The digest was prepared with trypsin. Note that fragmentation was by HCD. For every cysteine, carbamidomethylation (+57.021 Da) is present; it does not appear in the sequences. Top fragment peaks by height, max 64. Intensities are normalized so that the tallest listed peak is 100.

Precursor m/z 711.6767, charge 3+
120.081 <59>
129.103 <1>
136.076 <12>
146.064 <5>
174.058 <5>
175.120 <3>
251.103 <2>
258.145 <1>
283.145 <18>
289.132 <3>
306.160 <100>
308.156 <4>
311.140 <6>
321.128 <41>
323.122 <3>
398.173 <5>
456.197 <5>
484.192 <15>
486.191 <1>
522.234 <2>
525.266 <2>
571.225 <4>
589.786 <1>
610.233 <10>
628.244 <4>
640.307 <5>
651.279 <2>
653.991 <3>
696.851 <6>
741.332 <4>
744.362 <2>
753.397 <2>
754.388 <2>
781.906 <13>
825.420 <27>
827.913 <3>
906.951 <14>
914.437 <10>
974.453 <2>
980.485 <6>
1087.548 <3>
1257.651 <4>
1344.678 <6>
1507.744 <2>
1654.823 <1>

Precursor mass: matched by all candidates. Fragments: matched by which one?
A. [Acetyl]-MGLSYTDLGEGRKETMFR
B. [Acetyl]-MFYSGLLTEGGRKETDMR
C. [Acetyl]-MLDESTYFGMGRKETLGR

B = [Acetyl]-MFYSGLLTEGGRKETDMR. A count of matched b and y ions gives 3 for A, 20 for B and 3 for C.

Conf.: 0.99
Annotated peaks: y2 at 306.160, imm(F) at 120.081, b2 at 321.128, y15²⁺ at 825.420, int. FY-CO at 283.145, b3 at 484.192, y16²⁺ at 906.951, y14²⁺ at 781.906, imm(Y) at 136.076, b16²⁺ at 914.437, b5-H2O at 610.233, y17²⁺ at 980.485, int. FY at 311.140, y12²⁺ at 696.851, a1 at 146.064, int. FYS at 398.173, b1 at 174.058, y11²⁺ at 640.307, a3 at 456.197, b4 at 571.225, b6 at 741.332, b5 at 628.244, y1 at 175.120, y17³⁺ at 653.991, y2-NH3 at 289.132, y9²⁺ at 525.266, y13²⁺ at 753.397, y4 at 522.234, int. YS at 251.103, y5 at 651.279, int. KE at 258.145, y10²⁺ at 589.786